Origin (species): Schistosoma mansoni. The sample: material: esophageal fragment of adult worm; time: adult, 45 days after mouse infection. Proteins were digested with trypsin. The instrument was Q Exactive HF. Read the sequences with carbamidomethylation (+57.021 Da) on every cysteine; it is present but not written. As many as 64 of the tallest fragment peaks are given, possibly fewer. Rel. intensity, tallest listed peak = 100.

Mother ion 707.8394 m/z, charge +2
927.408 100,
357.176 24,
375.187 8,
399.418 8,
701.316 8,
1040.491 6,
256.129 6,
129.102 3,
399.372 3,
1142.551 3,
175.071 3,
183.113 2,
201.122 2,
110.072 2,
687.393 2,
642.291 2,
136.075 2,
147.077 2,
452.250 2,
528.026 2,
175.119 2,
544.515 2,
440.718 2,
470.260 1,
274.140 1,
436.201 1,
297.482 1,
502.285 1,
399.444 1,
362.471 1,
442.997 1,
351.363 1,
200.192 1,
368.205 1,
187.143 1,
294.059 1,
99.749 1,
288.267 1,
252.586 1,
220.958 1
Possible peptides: {"SSVTIPEQHCTR": "99%"}
Elemental formula: C57H95N19O21S | Monoisotopic mass: 1413.6671 Da | Mass error: -2.0 ppm | Matched intensity: 79% | Bonds covered: 7 of 11 | Source protein: PUR-alpha-like protein (PUR-alpha, Q9NGC4) | Taxon: Schistosoma mansoni | Residues whose order the peaks leave open: P6-E7, Q8-H9, C10-T11
Fragment assignments: 110.072 = imm(H), 147.077 = a2, 175.071 = b2, 175.119 = y1, 183.113 = int(VT-H2O), 201.122 = int(VT), 256.129 = b3-H2O, 274.140 = b3, 357.176 = b4-H2O, 375.187 = b4, 436.201 = y3, 470.260 = b5-H2O, 701.316 = y5, 927.408 = y7, 1040.491 = y8